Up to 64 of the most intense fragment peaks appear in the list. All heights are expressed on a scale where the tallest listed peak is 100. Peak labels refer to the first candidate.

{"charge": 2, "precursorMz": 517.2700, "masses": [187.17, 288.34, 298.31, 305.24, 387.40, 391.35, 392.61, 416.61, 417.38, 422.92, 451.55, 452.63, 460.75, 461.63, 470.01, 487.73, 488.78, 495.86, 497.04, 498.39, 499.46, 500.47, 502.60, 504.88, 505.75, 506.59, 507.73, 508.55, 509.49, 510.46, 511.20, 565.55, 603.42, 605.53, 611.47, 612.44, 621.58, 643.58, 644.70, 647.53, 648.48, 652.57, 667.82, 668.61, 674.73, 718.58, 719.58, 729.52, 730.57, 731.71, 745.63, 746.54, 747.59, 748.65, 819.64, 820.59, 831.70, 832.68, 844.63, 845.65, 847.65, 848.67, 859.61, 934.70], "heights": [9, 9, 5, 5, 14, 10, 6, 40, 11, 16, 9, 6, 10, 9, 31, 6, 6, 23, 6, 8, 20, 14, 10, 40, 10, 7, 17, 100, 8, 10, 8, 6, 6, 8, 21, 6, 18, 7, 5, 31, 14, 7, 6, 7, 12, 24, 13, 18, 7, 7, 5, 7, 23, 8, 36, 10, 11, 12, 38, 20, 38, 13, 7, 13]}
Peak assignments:
647.53  y5
718.58  y6
847.65  y7
934.70  y8
187.17  b2
746.54  b7
859.61  b8
499.46  y4-NH3
298.31  b3-H2O
288.34  y2 or a3
387.40  b4 or y3
508.55  prec-H2O 2+
648.48  y5 isotope
719.58  y6 isotope
848.67  y7 isotope
Candidates, best first:
1. VSEAMEVLR (0.99)
Mods: none | Elemental formula: C43H76N12O15S | Calculated monoisotopic mass: 1032.5274 Da | Precursor error: -1.9 ppm | Matched intensity: 33% | Cleavages seen: 6 of 8 | Protein match: Polyadenylate-binding protein (SELMODRAFT_269256, D8SVF1) | Residues: 537-545 | Protein's organism: Selaginella moellendorffii | Neutral mass: 1032.525 Da | Stretches of unproven order: M5-V7

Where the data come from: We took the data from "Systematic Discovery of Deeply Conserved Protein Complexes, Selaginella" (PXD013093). Source organism: Selaginella moellendorffii. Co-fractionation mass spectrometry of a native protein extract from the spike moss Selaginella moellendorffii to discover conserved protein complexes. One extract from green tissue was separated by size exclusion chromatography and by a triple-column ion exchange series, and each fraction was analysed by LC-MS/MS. Conditions of this sample: run type: fraction series; material: green tissue; extract: native protein extract, size exclusion chromatography; fraction: SEC fraction 20. The protease here was trypsin. The peptides were measured on Orbitrap Fusion Lumos. Expect fragment mass errors of up to 0.5 m/z.